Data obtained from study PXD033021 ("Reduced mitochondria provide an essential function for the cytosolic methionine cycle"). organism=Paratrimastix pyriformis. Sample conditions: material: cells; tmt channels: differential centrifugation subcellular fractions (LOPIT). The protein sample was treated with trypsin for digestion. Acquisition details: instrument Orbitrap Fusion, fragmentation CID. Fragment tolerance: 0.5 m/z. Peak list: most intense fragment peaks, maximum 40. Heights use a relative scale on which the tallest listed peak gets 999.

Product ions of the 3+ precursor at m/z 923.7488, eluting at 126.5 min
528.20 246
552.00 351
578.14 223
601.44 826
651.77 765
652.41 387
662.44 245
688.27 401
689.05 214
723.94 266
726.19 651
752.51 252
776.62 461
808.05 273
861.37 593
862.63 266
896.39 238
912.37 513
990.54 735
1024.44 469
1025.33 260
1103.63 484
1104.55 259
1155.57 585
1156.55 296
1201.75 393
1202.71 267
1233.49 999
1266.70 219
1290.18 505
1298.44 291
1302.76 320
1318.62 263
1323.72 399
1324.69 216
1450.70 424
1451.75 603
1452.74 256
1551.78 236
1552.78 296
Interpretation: [TMT6plex]-SFSDDDQMYGAGYIEGYLTHDR
Probability correct: 99%
Other possibilities: none
PTMs: a TMT 6/10/11-plex tag on the N-terminus
Bonds covered: 11 of 21
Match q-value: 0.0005
Source protein: Phospholipase B-like (PAPYR_2975, A0ABQ8UNI6)
Neutral mass: 2768.225 Da
Annotated peaks:
528.20 → y4
662.44 → y11^2
723.94 → b11^2
726.19 → y13^2
752.51 → b12^2
808.05 → y14^2
861.37 → y7
896.39 → b6
990.54 → y8
1024.44 → b7
1025.33 → b7 13C
1103.63 → y9
1104.55 → y9 13C
1155.57 → b8
1156.55 → b8 13C
1266.70 → y10
1298.44 → b21^2
1318.62 → b9
1323.72 → y11
1324.69 → y11 13C
1451.75 → y13
1452.74 → y13 13C